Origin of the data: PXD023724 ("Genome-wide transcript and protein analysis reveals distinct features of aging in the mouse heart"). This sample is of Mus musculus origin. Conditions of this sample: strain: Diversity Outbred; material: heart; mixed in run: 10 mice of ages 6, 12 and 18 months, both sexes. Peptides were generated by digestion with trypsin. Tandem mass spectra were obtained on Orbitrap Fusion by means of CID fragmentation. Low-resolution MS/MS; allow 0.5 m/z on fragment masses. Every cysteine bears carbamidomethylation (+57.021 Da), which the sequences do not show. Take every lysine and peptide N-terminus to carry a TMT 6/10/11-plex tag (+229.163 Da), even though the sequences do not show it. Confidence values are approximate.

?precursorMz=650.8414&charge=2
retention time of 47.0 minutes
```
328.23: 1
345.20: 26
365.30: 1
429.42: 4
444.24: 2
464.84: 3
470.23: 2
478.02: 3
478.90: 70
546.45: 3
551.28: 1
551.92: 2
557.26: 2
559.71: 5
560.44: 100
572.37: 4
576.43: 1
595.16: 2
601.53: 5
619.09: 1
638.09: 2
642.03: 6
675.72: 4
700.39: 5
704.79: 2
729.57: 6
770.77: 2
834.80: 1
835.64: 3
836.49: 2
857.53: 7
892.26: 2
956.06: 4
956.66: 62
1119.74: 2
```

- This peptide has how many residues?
  9 residues in total.

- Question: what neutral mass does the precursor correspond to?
  1299.668 Da, i.e. (m/z − 1.00728) × 2.

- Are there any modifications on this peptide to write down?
  The answer is no.

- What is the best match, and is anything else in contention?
  GQSVQQVYY
Confidence: almost certain
Not ruled out: none close

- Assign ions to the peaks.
  y2 (345.20), y4 (572.37), y5 (700.39), b4 (601.53), b5 (729.57), b6 (857.53), b7 (956.66), b8 (1119.74), p-H2O(2+) (642.03)

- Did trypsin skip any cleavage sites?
  No site was missed.

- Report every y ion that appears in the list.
  y2, y4 and y5.